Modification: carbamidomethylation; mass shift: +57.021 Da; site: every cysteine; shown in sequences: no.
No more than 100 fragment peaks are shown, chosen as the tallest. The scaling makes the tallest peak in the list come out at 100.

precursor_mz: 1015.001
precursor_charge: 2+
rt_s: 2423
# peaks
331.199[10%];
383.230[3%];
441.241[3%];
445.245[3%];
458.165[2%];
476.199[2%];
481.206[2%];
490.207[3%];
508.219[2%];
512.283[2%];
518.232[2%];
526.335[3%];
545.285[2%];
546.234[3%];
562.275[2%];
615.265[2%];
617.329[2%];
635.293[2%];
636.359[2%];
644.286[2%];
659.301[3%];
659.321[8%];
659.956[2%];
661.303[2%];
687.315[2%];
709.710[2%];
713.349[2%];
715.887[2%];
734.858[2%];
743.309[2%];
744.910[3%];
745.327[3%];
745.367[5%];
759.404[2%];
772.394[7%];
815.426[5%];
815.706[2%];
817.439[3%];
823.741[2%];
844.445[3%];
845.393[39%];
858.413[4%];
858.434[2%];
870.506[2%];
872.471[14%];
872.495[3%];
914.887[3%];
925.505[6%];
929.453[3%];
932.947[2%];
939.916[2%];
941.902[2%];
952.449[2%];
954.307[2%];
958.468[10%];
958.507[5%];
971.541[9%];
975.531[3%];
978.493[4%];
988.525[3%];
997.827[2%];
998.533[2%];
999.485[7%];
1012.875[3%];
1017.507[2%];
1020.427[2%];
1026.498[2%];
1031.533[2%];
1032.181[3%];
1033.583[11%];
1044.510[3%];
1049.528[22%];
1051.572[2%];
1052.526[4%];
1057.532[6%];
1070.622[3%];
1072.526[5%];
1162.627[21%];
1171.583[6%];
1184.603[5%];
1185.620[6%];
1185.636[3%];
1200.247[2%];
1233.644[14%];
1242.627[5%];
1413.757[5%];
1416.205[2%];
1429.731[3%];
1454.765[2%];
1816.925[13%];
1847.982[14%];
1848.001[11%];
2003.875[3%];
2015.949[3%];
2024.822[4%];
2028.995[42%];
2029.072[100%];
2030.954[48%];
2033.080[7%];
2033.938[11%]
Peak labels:
- y5, 562.28
- y8 +PGE, 845.39
- y9 +L, 958.47
- y12 +AAA, 1171.58
- y13 +A, 1242.63
- b6, 546.23
- b7 +I, 659.32
- b9 +QA, 858.41
- b10 +A, 929.45
- b13 +AAL, 1184.60
- b5-NH3, 458.17
- p, 2029.00
Best match: GAMSQAIQAAAALPGEGWSGR (strong, 90%)
Molecular formula: C86H137N27O28S
Share of listed intensity explained: 20%
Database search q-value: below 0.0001
Likely also present: IVSTSQEVDVVVLDVDPSK (2+), giving y3 331.20, b8 844.45, y8 872.47, y9 971.54, y11 1185.64, y13 1413.76, y17 1816.93

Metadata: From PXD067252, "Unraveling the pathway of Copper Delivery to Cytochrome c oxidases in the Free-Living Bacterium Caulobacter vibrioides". The sample comes from Caulobacter vibrioides NA1000. Sample details: strain: NA1000; material: whole cells. Digest: trypsin. MS/MS acquired on timsTOF Pro.